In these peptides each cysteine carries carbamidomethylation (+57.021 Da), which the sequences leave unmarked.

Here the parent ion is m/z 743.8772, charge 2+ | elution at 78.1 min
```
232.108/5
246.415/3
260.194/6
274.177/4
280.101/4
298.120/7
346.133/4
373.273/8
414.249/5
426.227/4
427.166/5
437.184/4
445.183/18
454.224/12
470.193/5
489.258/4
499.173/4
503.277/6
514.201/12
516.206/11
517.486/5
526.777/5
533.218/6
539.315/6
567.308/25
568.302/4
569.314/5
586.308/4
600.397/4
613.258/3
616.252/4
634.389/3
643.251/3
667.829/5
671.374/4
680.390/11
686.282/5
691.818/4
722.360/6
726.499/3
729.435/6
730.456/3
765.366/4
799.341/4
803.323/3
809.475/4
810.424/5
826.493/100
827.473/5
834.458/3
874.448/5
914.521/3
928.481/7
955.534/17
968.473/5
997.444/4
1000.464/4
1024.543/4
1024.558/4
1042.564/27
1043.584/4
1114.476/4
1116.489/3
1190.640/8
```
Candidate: [Gln->pyro-Glu]-QWFSEPENILIK
Conf.: 99%
Formula: C71H103N15O20; Matched intensity: 57%; Bond coverage: 8 of 11; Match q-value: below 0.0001; Precursor neutral mass: 1485.740 Da; Stretches of unproven order: Q1-W2, N8-I9, I11-K12
Explained peaks: 260.19 (y2), 373.27 (y3), 600.40 (y5), 729.44 (y6), 826.49 (y7), 955.53 (y8), 1042.56 (y9), 298.12 (b2), 445.18 (b3), 1114.48 (b9), 809.48 (y7-17), 1024.56 (y9-18), 586.31 (y10-18(2+)), 280.10 (b2-18), 514.20 (b4-18), 643.25 (b5-18), 454.22 (int PENI), 567.31 (int PENIL), 680.39 (int PENILI)

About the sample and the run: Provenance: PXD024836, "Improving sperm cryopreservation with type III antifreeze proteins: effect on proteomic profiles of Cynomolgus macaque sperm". Conditions of this sample: organism: Macaca fascicularis; material: sperm. Digested with trypsin. Instrument: timsTOF Pro.